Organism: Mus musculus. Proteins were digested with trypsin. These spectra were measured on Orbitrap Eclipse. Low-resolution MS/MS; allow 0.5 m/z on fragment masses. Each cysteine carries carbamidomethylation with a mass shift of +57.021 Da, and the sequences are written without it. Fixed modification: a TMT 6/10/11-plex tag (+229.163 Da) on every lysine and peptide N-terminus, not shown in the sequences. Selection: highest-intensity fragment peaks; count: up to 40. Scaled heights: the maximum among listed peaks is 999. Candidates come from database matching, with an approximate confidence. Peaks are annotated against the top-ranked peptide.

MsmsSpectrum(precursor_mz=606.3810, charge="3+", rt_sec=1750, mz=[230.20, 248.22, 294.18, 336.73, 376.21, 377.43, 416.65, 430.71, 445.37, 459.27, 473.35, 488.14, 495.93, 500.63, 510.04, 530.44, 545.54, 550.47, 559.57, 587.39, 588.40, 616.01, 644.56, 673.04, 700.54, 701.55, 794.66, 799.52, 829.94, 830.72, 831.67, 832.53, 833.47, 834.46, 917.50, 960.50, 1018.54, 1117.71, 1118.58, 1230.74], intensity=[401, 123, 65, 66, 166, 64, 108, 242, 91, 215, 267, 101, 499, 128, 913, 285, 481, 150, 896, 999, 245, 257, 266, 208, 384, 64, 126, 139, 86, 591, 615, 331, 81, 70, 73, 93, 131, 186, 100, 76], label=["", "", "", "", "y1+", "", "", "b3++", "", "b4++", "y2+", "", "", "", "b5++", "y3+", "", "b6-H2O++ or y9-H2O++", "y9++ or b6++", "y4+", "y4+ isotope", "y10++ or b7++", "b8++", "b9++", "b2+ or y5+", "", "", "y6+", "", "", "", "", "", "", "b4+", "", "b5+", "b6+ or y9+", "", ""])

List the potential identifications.
#1 KLCGTVLGGPK [99%]

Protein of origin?
Cathepsin B (Ctsb, P10605), residues 57 to 67.

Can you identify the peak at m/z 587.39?
What appears at m/z 587.39 is y4+, namely the last 4 residues (GGPK), charge 1+.